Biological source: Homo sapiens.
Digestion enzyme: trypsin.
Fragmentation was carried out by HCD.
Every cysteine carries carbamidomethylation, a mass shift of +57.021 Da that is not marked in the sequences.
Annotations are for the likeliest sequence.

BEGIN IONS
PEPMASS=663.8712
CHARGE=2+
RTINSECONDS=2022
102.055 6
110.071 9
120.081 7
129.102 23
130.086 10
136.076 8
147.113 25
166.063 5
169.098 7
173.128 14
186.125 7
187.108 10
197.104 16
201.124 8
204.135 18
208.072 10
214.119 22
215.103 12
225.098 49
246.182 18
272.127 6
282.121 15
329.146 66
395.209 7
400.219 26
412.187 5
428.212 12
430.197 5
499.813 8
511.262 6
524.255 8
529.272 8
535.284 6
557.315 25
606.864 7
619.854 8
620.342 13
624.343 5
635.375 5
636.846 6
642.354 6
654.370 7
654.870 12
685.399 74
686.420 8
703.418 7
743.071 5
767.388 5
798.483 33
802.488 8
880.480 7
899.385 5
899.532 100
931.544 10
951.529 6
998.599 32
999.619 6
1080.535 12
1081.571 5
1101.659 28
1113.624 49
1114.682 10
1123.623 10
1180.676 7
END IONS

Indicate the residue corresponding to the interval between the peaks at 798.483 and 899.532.
The residue mass of threonine (T) is 101.048, which matches the gap of 101.049.

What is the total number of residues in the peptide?
Length: 13 residues.

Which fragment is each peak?
- y1 +K, 147.113
- y2 +G, 204.135
- y6, 685.399
- y7 +L, 798.483
- y8 +T, 899.532
- y9 +V, 998.599
- y10 +D, 1113.624
- y10++, 557.315
- b3 +GGV, 214.119
- b4 +D, 329.146
- b5 +V, 428.212
- b7 +TL, 642.354
- b11, 1123.623
- y1-H2O, 129.102
- y1-NH3, 130.086
- y2-NH3, 187.108
- b7-H2O, 624.343
- a3, 186.125
- a5, 400.219
- prec-H2O++, 654.870
- internal-VT-CO, 173.128
- internal-VT, 201.124
- internal-VD, 215.103
- E immonium, 102.055

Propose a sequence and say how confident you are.
GGVDVTLPRVEGK, near certain, 99%